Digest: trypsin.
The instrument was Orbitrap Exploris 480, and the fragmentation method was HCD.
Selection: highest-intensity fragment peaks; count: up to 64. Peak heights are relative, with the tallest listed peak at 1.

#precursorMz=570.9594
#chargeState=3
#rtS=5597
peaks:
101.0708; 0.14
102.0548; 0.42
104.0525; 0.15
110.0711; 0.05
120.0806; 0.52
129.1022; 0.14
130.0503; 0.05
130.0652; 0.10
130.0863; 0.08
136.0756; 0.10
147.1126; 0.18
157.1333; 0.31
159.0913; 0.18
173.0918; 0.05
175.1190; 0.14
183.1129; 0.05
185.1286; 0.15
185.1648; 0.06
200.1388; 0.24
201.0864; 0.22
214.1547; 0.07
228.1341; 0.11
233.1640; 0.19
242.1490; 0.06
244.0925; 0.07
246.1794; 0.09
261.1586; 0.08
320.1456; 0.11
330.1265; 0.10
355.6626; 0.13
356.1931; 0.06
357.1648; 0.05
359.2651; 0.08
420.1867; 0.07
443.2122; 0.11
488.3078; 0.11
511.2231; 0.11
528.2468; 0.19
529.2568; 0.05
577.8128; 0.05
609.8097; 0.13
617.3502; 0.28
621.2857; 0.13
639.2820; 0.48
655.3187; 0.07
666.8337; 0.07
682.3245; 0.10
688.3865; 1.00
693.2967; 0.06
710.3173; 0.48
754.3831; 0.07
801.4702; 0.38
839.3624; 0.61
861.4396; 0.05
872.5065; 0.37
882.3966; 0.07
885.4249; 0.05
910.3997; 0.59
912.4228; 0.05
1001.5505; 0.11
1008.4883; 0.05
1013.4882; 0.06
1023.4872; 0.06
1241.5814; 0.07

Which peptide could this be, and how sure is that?
1) (-17.03)-QRNEQAEAIAEELVK | 99%

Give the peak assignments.
mz,ion
147.1126,y1
246.1794,y2
359.2651,y3
488.3078,y4
617.3502,y5
688.3865,y6
801.4702,y7
872.5065,y8
1001.5505,y9
511.2231,b4
639.2820,b5
320.1456,b5 2+
710.3173,b6
355.6626,b6 2+
839.3624,b7
420.1867,b7 2+
910.3997,b8
1023.4872,b9
129.1022,y1-H2O
130.0863,y1-NH3
693.2967,b6-NH3
682.3245,a6
157.1333,int. AI-CO
173.0918,int. AE-CO
185.1286,int. AI
201.0864,int. AE
244.0925,int. NE
330.1265,int. AEE
443.2122,int. IAEE
101.0708,Q immonium
102.0548,E immonium